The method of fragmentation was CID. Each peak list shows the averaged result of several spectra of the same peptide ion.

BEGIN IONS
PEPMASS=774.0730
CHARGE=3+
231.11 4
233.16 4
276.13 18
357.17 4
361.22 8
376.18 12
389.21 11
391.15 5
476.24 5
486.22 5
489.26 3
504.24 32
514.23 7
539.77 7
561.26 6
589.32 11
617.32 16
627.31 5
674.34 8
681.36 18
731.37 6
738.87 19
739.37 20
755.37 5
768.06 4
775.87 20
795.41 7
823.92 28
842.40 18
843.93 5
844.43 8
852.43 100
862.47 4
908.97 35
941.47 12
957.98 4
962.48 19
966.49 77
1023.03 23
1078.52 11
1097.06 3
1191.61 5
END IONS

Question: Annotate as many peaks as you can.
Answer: y4 (514.23), y5 (627.31), y6 (755.37), y7 (842.40), y8 (941.47), y9 (1078.52), y9 2+ (539.77), y10 (1191.61), y12 2+ (681.36), y13 2+ (738.87), y14 2+ (795.41), y15 2+ (823.92), y16 2+ (852.43), y17 2+ (908.97), y18 2+ (966.49), y19 2+ (1023.03), y20 3+ (731.37), b3 (276.13), b4 (389.21), b5 (504.24), b6 (617.32), b7 (674.34), y16-NH3 2+ (843.93), y18-NH3 2+ (957.98), b5-H2O (486.22), a4 (361.22), a5 (476.24), a6 (589.32), parent-H2O 3+ (768.06), int FID (376.18), int FIDI (489.26), y13 2+ 13C (739.37), y16-NH3 2+ 13C (844.43)

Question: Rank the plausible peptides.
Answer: GAFIDIGGIN(+0.98)GLLHVSQISHDR - 99%